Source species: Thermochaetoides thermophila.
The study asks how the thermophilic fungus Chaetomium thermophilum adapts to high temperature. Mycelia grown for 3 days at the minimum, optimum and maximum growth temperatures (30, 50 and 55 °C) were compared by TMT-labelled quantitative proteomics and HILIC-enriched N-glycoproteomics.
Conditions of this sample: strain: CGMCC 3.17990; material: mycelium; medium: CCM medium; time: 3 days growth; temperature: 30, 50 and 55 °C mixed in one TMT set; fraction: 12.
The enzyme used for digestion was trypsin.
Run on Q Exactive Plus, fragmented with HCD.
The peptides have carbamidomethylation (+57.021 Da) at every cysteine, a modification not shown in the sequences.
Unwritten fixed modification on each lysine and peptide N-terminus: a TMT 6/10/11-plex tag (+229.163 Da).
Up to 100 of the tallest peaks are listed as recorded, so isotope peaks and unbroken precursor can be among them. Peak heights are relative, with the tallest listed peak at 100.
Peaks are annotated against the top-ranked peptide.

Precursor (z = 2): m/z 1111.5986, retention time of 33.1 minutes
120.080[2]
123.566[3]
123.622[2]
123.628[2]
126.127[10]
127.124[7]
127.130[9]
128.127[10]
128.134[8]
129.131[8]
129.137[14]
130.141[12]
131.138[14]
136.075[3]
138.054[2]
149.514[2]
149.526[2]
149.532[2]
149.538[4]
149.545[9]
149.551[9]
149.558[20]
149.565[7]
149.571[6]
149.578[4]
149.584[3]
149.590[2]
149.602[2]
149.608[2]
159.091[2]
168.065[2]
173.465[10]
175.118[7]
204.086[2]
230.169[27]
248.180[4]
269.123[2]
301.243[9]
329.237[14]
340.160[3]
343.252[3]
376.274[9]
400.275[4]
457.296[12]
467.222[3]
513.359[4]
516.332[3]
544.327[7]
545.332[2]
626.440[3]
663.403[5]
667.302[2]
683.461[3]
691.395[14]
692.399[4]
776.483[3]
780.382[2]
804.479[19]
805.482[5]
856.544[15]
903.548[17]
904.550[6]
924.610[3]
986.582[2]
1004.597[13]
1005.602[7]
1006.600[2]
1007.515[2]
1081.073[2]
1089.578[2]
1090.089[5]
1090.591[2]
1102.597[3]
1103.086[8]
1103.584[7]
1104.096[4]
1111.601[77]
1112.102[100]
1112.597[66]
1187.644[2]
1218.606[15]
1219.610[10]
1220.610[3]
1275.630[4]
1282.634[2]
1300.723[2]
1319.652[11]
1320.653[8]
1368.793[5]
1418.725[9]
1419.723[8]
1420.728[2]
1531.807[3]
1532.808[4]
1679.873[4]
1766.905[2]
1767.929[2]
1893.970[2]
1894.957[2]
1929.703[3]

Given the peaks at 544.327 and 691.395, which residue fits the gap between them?
Peak-to-peak difference 147.068; matches phenylalanine (F), residue mass 147.068.

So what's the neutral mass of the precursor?
Evaluating 2 × (m/z − 1.00728) gives 2221.183 Da.

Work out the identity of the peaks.
y1 at 175.118, y3 at 467.222, y5 at 667.302, y6 at 780.382, y8 at 1007.515, y10 at 1218.606, y11 at 1319.652, y12 at 1418.725, y13 at 1531.807, y16 at 1893.970, b1 at 329.237, b2 at 457.296, b3 at 544.327, b4 at 691.395, b5 at 804.479, b6 at 903.548, b7 at 1004.597, b7-H2O at 986.582, a1 at 301.243, a3 at 516.332, a4 at 663.403, a5 at 776.483, p-H2O++ at 1102.597, p-NH3++ at 1103.086, p++ at 1111.601, int PNQ at 340.160, immonium F at 120.080, immonium Y at 136.075, intact tag at 230.169, tag reporter at 126.127, tag reporter at 127.124, tag reporter at 127.130, tag reporter at 128.127, tag reporter at 128.134, tag reporter at 129.131, tag reporter at 129.137, tag reporter at 130.141, tag reporter at 131.138, b3 isotope at 545.332, b4 isotope at 692.399, b5 isotope at 805.482, b6 isotope at 904.550, b7 isotope at 1005.602, b7 2nd isotope at 1006.600, p-NH3++ isotope at 1103.584, p++ isotope at 1112.102, p++ 2nd isotope at 1112.597, y10 isotope at 1219.610, y10 2nd isotope at 1220.610, y11 isotope at 1320.653, y12 isotope at 1419.723, y12 2nd isotope at 1420.728, y13 isotope at 1532.808, y16 isotope at 1894.957

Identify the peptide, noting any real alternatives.
VQSFIVTPNQVLAEYER [secure, 99%]

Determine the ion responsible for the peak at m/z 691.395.
The identity of the m/z 691.395 peak is b4: the first 4 residues (VQSF), charge 1+.

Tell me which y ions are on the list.
y1, y3, y5, y6, y8, y10, y11, y12, y13 and y16.

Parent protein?
Reductase-like protein (CTHT_0041900, G0SAD6, Chaetomium thermophilum), residues 223 to 239.